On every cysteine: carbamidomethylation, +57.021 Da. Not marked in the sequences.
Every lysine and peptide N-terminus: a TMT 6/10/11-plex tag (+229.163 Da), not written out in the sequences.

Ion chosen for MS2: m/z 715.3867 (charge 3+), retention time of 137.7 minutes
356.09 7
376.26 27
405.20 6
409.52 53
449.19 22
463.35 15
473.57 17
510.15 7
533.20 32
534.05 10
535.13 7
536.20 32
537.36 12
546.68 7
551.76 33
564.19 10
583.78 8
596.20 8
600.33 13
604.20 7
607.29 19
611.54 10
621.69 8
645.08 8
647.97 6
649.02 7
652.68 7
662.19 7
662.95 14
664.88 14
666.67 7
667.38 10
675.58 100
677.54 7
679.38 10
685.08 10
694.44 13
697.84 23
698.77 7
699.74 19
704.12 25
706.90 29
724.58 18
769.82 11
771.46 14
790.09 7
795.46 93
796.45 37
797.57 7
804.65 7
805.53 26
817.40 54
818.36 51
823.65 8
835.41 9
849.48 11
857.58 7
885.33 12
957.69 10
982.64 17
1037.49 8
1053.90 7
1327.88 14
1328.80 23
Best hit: AFYIAPCFQPLACK, probability 99%
PTMs: only the fixed ones; Molecular formula: C95[13C]8H156N20[15N]2O23S2; Calculated mass: 2143.1364 Da; From protein: Uncharacterized protein (PAPYR_7843, A0ABQ8UC05); Protein positions: 131-144; Taxon: Paratrimastix pyriformis; Stretches of unproven order: A1-I4, P6-C7, P10-L11
Ion assignments:
356.09 7 n/a
376.26 27 y1
405.20 6 n/a
409.52 53 y5 2+
449.19 22 n/a
463.35 15 n/a
473.57 17 y6 2+
510.15 7 n/a
533.20 32 n/a
534.05 10 n/a
535.13 7 n/a
536.20 32 y2
537.36 12 y2 13C
546.68 7 y7 2+
551.76 33 n/a
564.19 10 n/a
583.78 8 n/a
596.20 8 n/a
600.33 13 b8 2+
604.20 7 n/a
607.29 19 y3
611.54 10 n/a
621.69 8 n/a
645.08 8 n/a
647.97 6 n/a
649.02 7 n/a
652.68 7 n/a
662.19 7 n/a
662.95 14 n/a
664.88 14 n/a
666.67 7 n/a
667.38 10 n/a
675.58 100 y9 2+
677.54 7 n/a
679.38 10 n/a
685.08 10 n/a
694.44 13 n/a
697.84 23 n/a
698.77 7 n/a
699.74 19 n/a
704.12 25 b10-H2O 2+
706.90 29 n/a
724.58 18 b4
769.82 11 b11 2+
771.46 14 n/a
790.09 7 n/a
795.46 93 b5
796.45 37 b5 13C
797.57 7 n/a
804.65 7 n/a
805.53 26 n/a
817.40 54 y5
818.36 51 n/a
823.65 8 n/a
835.41 9 n/a
849.48 11 n/a
857.58 7 n/a
885.33 12 b13 2+
957.69 10 n/a
982.64 17 n/a
1037.49 8 n/a
1053.90 7 n/a
1327.88 14 n/a
1328.80 23 n/a

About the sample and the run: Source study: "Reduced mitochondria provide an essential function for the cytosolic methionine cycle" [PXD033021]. The biological material was derived from Paratrimastix pyriformis. Recorded for this sample: material: cells; tmt channels: differential centrifugation subcellular fractions (LOPIT). Proteolysis: trypsin. Fragmentation: CID; instrument: Orbitrap Fusion. Fragment masses are of low resolution, good to about 0.5 m/z.